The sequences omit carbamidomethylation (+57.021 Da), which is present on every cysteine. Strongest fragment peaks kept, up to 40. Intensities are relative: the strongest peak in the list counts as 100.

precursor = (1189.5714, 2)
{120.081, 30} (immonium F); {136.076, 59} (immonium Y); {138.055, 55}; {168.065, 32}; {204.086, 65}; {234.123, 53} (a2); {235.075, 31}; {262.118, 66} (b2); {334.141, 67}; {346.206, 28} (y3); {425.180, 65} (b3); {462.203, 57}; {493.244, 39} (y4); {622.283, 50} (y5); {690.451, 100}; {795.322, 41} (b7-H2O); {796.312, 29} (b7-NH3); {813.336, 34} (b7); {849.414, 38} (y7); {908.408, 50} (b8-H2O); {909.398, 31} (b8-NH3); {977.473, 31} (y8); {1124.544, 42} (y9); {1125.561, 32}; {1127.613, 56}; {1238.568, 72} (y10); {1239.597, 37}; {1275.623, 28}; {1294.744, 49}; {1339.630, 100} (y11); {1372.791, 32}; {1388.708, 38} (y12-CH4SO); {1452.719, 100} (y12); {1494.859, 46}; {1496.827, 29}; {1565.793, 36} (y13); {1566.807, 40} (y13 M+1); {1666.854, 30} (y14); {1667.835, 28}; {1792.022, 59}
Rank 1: NFYSAETILTNFQNLEM(ox)AQK (0.99)
Mods: oxidation on M17; Theoretical neutral mass: 2377.1260 Da; Mass error: +0.9 ppm; Backbone bonds with an ion: 13 of 19; Species: Homo sapiens; Neutral mass: 2377.128 Da

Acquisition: Origin (species): Homo sapiens. Conditions of this sample: material: breast tumour tissue (FFPE) spiked with super-SILAC mix. Digested with trypsin. The peptide ions were fragmented by HCD.